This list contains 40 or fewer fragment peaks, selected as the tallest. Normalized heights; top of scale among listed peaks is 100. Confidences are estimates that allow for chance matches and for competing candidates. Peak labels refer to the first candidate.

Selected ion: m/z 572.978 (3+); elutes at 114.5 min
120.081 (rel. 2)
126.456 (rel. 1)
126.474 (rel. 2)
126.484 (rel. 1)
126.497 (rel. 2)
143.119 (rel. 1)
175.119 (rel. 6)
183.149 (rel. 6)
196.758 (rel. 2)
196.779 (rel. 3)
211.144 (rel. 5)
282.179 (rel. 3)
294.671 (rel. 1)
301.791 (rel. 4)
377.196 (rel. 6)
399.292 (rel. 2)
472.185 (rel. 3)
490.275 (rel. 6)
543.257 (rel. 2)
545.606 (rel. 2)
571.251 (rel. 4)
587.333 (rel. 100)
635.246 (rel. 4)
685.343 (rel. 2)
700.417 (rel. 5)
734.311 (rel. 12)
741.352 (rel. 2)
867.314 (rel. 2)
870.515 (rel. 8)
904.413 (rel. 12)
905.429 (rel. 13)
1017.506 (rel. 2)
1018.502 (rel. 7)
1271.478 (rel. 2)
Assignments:
- 175.119: y1
- 377.196: y3
- 490.275: y4
- 587.333: y5
- 700.417: y6
- 870.515: y8
- 635.246: b6
- 734.311: b7
- 904.413: b9
- 1017.506: b10
- 183.149: LP-CO internal
- 211.144: LP internal
- 282.179: PLA internal
- 472.185: PN[Deamidated]GMA internal
- 571.251: PN[Deamidated]GMAV internal
Candidates:
- YPN[Deamidated]GMAVLGLLPLAMR (90%)
Chemical formula: C78H129N19O20S2; Theoretical neutral mass: 1715.9103 Da; Cleavages seen: 9 of 15; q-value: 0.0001; Order taken from the database: Y1-A6, A14-M15

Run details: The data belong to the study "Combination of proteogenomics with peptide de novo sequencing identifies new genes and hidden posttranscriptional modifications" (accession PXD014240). Source species: Sordaria macrospora. Conditions of this sample: strain: R19027 (wild type); genotype: wild type; genome: PRJNA391581; material: mycelium; time: 7 days; medium: BMM liquid medium; method: trypsin digestion, pH 8. The peptides come from proteins digested with trypsin.